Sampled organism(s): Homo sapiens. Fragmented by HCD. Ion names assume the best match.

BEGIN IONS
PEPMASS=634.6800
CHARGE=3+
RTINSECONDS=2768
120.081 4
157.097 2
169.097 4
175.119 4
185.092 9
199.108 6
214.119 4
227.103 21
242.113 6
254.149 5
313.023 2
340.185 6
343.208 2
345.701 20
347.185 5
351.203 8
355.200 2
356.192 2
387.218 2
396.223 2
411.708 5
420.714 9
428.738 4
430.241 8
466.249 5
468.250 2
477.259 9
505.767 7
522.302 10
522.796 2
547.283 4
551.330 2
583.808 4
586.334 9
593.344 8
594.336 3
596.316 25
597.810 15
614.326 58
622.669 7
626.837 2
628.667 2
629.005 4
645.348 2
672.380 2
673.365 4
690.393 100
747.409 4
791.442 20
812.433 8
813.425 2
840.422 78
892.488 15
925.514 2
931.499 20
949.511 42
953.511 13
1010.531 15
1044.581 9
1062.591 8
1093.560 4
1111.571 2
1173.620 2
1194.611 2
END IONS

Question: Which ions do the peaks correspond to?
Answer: y1 +R (175.119); y4 +SIF (522.302); y5 +A (593.344); y6 +P (690.393); y6²⁺ (345.701); y7 +T (791.442); y7²⁺ (396.223); y8 +T (892.488); y9 +G (949.511); y10 +L (1062.591); y11²⁺ +E (596.316); b3 +RVS (343.208); b4 +S (430.241); b6 +PS (614.326); b7²⁺ +P (356.192); b8 +E (840.422); b8²⁺ (420.714); b9 +L (953.511); b9²⁺ (477.259); b10 +G (1010.531); b10²⁺ (505.767); b11 +T (1111.571); y6-H2O (672.380); y6-NH3 (673.365); y7-H2O²⁺ (387.218); y9-H2O (931.499); y9-H2O²⁺ (466.249); y10-H2O (1044.581); y10-H2O²⁺ (522.796); y11-H2O (1173.620); b2-NH3²⁺ (120.081); b7-H2O²⁺ (347.185); b8-H2O²⁺ (411.708); b9-H2O²⁺ (468.250); b11-H2O (1093.560); b11-H2O²⁺ (547.283); b12-H2O (1194.611); b12-H2O²⁺ (597.810); a6 (586.334); a9 (925.514); precursor-H2O³⁺ (628.667); precursor-NH3³⁺ (629.005); int. SP-CO (157.097); int. PA (169.097); int. SP (185.092); int. TP (199.108); int. PE (227.103); int. PEL (340.185)

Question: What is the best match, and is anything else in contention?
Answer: RVSSPSPELGTTPASIFR
Reliability: 90%

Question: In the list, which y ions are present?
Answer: y1, y4, y5, y6, y7, y8, y9, y10 and y11.

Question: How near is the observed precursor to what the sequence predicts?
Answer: That is an error of +9.2 ppm, since the calculated m/z is 634.6742.

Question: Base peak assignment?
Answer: Identity of m/z 690.393: y6 - the last 6 residues (PASIFR), charge 1+.